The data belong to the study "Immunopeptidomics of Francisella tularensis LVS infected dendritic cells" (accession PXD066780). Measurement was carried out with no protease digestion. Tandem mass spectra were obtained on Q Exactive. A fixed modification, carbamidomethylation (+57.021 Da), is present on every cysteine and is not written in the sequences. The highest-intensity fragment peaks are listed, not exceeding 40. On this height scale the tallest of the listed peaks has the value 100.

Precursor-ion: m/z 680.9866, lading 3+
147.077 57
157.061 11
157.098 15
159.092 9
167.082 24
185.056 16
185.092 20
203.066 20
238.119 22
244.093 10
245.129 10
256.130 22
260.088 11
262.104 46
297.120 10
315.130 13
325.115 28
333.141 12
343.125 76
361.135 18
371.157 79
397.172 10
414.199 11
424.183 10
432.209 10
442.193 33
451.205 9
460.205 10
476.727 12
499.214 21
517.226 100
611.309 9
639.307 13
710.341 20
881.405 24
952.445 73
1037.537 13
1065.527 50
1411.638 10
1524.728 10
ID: SDGTVPFWAHAGNAIPSADQ [90%]
Modifications: none
Theoretical neutral mass: 2039.9337 Da
Mass error: +2.1 ppm
Share of listed intensity explained: 72%
Source protein: Protein ERGIC-53 (Lman1, Q9D0F3)
Observed mass: 2039.938 Da
Order not shown by the fragments: S1-D2, P6-A14, P16-S17
Peak assignments:
y1	147.077
y2	262.104
y3	333.141
y5	517.226
b2	203.066
b3	260.088
b4	361.135
b5	460.205
b14	1411.638
b15	1524.728
y2-H2O	244.093
y3-H2O	315.130
y5-H2O	499.214
b2-H2O	185.056
b4-H2O	343.125
b5-H2O	442.193
a5	432.209
int(PS-CO)	157.098
int(PS-H2O)	167.082
int(PS)	185.092
int(PSA-H2O)	238.119
int(PF)	245.129
int(PSA)	256.130
int(PSAD)	371.157
int(PFWAH)	639.307
int(PFWAHA)	710.341
imm(W)	159.092